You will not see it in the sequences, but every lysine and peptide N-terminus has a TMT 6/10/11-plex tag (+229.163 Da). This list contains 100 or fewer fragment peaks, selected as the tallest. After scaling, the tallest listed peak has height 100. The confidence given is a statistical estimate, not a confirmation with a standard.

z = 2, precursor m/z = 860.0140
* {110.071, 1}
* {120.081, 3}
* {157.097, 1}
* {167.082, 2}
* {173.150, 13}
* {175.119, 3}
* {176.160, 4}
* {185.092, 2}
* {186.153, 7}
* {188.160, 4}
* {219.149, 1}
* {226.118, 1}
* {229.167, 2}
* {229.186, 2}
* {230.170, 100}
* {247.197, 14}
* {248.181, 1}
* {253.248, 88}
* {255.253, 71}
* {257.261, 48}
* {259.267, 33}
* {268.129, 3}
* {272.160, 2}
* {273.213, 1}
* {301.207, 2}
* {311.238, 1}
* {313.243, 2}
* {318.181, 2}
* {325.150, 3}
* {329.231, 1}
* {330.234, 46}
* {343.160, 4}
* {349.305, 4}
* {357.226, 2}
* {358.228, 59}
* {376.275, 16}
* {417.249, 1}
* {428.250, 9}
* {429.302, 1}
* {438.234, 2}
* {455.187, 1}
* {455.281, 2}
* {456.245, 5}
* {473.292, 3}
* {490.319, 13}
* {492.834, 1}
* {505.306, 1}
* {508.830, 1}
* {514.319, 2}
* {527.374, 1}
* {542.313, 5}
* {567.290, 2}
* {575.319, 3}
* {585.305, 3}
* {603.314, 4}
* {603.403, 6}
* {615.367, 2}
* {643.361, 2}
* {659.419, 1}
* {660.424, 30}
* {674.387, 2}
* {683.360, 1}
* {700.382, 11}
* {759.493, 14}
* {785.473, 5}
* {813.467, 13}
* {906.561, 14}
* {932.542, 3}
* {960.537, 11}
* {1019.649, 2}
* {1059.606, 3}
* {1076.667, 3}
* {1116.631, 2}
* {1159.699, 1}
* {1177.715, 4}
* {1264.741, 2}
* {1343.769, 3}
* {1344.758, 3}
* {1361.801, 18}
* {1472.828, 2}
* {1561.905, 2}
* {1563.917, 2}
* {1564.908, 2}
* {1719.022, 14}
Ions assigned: y1 (376.275); y2 (490.319); y3 (603.403); y4 (660.424); y5 (759.493); y6 (906.561); y7 (1019.649); y8 (1076.667); y9 (1177.715); y10 (1264.741); y11 (1361.801); b1 (358.228); b2 (455.281); b3 (542.313); b4 (643.361); b5 (700.382); b6 (813.467); b7 (960.537); b8 (1059.606); b9 (1116.631); y2-NH3 (473.292); y9-H2O (1159.699); b5-NH3 (683.360); a1 (330.234); a3 (514.319); a4 (615.367); a6 (785.473); a7 (932.542); precursor (1719.022); int. TGL (272.160); int. GLF (318.181); int. PSTG (343.160); int. GLFV (417.249); int. PSTGL (456.245); int. PSTGLF (603.314); F immonium (120.081); tag ion (230.170)
Call: QPSTGLFVGLNK (confidence 0.99)
Molecular formula: C73[13C]8H133N17[15N]2O21
Calculated monoisotopic mass: 1718.0133 Da
Precursor error: +0.1 ppm
Intensity explained: 54%
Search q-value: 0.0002
Organism: Pisum sativum
Neutral mass: 1718.013 Da

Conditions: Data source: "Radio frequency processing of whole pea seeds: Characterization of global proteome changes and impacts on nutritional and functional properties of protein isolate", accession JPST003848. Organism: Lathyrus oleraceus subsp. oleraceus. Experimental condition: material: seed protein isolate. Proteins were cut into peptides with trypsin. Acquisition was done on Q Exactive.